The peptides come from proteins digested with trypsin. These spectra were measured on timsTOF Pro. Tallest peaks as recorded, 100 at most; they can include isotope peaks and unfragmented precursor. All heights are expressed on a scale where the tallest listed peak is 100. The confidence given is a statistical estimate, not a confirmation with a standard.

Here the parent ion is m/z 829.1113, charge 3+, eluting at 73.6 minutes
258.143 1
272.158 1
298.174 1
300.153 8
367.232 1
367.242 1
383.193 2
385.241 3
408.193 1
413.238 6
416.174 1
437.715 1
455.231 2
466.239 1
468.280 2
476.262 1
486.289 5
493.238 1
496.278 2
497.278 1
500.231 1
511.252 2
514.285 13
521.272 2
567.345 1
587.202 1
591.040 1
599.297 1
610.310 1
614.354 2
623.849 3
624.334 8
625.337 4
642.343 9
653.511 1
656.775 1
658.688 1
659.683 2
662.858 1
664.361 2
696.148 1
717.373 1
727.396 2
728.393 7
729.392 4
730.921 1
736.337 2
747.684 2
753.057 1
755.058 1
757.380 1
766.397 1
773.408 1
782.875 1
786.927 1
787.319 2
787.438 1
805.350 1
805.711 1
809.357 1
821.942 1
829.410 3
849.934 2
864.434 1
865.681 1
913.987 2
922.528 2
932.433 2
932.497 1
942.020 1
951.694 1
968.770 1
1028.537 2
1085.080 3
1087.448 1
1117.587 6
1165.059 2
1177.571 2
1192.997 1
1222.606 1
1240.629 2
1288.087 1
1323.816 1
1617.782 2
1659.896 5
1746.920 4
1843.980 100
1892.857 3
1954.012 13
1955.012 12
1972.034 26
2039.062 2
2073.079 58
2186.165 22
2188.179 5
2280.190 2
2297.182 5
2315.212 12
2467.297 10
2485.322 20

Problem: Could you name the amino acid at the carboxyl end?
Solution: Lysine, K.

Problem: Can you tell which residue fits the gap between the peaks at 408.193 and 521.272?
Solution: A gap of 113.079 fits leucine or isoleucine (L/I), residue mass 113.084.

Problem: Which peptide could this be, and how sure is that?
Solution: GLELTQPSSLDVKPGESLIITC[Carbamidomethyl]K
Estimated confidence: 99%

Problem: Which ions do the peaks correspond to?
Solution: 408.19: y3; 521.27: y4; 1117.59: y10; 786.93: y14++; 1659.90: y15; 1746.92: y16; 1843.98: y17; 1972.03: y18; 2073.08: y19; 2186.17: y20; 729.39: y20+++; 2315.21: y21; 300.15: b3; 413.24: b4; 514.29: b5; 642.34: b6; 1240.63: b12; 664.36: y12-NH3++; 821.94: y15-NH3++; 913.99: y17-NH3++; 1954.01: y18-H2O; 1028.54: y19-NH3++; 1085.08: y20-NH3++; 2297.18: y21-H2O; 496.28: b5-H2O; 624.33: b6-H2O; 272.16: a3; 385.24: a4; 486.29: a5; 2485.32: p; 500.23: internal PSSLD; 599.30: internal PSSLDV; 625.34: b6-H2O iso1; 1955.01: y18-H2O iso1